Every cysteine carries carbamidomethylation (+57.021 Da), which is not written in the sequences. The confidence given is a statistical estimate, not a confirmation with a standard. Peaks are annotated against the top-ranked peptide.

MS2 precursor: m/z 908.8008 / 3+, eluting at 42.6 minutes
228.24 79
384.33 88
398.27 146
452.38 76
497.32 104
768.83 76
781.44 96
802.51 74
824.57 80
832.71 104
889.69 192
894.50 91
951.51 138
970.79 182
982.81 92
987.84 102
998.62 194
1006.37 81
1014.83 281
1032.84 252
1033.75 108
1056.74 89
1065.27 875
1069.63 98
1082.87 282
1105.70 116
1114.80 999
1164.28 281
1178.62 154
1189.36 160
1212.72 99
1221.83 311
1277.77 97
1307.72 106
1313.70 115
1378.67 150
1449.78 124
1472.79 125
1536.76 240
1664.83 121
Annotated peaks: y20++ (1114.80), y19++ (1065.27), y18++ (1014.83), y21++ (1164.28), y14 (1536.76), y16++ (889.69), y17++ (970.79), y10 (1178.62), y12 (1378.67), b4 (398.27), y8 (951.51), y13 (1449.78), y15 (1664.83), y20-H2O++ (1105.70), y11 (1307.72), y15++ (832.71), b5 (497.32), y23++ (1277.77), y6 (781.44), y7 (894.50), y14++ (768.83)
Possible peptides: {"VAINVVTSYLQSAAENLGLSERM(+15.99)DK": "99%"}
Calculated mass: 2723.3800 Da; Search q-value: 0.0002; Order taken from the database: V1-A2, I3-N4, N16-L17, S20-K25

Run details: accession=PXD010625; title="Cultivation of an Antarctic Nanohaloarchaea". Experimental condition: run type: fraction series; organism: Candidatus Nanohaloarchaeum antarcticus with Halorubrum lacusprofundi (enrichment co-culture); material: cells (whole cell protein extract); extract: SDS-PAGE gel slice, in-gel trypsin digest; fraction: gel slice 52-95 kDa. Digestion was done with trypsin. Instrument of acquisition: Orbitrap Fusion Lumos. Fragments were measured at unit resolution, so match them within 0.5 m/z.